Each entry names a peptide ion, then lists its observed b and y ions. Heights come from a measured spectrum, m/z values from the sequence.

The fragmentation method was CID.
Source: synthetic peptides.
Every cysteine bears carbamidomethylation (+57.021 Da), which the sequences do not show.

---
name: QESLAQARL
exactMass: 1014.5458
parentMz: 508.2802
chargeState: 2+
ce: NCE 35
peaks:
- [258.1085, 13, "b2"]
- [288.2030, 27, "y2"]
- [359.2401, 67, "y3"]
- [379.7296, 13, "y7++"]
- [442.7329, 27, "b8++"]
- [487.2987, 73, "y4"]
- [558.3358, 100, "y5"]
- [671.4199, 13, "y6"]
- [758.4519, 33, "y7"]

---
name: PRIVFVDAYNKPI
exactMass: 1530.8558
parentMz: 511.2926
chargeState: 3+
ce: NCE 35
peaks:
- [229.1547, 20, "y2"]
- [254.1611, 1, "b2"]
- [307.1947, 5, "b5++"]
- [317.6816, 10, "y5++"]
- [353.2001, 14, "y6++"]
- [357.2496, 43, "y3"]
- [367.2452, 1, "b3"]
- [410.7136, 34, "y7++"]
- [414.2423, 50, "b7++"]
- [449.7609, 100, "b8++"]
- [460.2478, 10, "y8++"]
- [466.3136, 14, "b4"]
- [471.2926, 61, "y4"]
- [531.2925, 18, "b9++"]
- [533.7820, 3, "y9++"]
- [588.3140, 14, "b10++"]
- [613.3820, 28, "b5"]
- [634.3559, 75, "y5"]
- [652.3615, 62, "b11++"]
- [700.8879, 8, "b12++"]
- [705.3930, 21, "y6"]
- [712.4504, 32, "b6"]
- [820.4199, 31, "y7"]
- [827.4774, 16, "b7"]
- [898.5145, 12, "b8"]

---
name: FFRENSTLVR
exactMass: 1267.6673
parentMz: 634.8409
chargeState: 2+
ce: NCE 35
peaks:
- [274.1874, 6, "y2"]
- [288.1792, 2, "y5++"]
- [295.1441, 11, "b2"]
- [387.2714, 11, "y3"]
- [391.1850, 3, "b6++"]
- [409.7220, 3, "y7++"]
- [441.7089, 1, "b7++"]
- [451.2452, 23, "b3"]
- [488.3191, 36, "y4"]
- [498.2509, 2, "b8++"]
- [547.7851, 2, "b9++"]
- [561.3067, 10, "y9++"]
- [575.3511, 24, "y5"]
- [580.2878, 18, "b4"]
- [689.3940, 61, "y6"]
- [694.3307, 14, "b5"]
- [781.3628, 9, "b6"]
- [818.4366, 97, "y7"]
- [882.4105, 22, "b7"]
- [995.4945, 74, "b8"]
- [1094.5629, 100, "b9"]

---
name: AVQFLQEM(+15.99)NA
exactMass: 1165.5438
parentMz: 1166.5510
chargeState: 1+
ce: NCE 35
peaks:
- [446.2398, 6, "b4"]
- [480.1759, 5, "y4"]
- [559.3239, 27, "b5"]
- [608.2344, 32, "y5"]
- [687.3824, 28, "b6"]
- [721.3185, 23, "y6"]
- [816.4250, 65, "b7"]
- [868.3869, 44, "y7"]
- [963.4604, 78, "b8"]
- [996.4455, 39, "y8"]
- [1077.5034, 100, "b9"]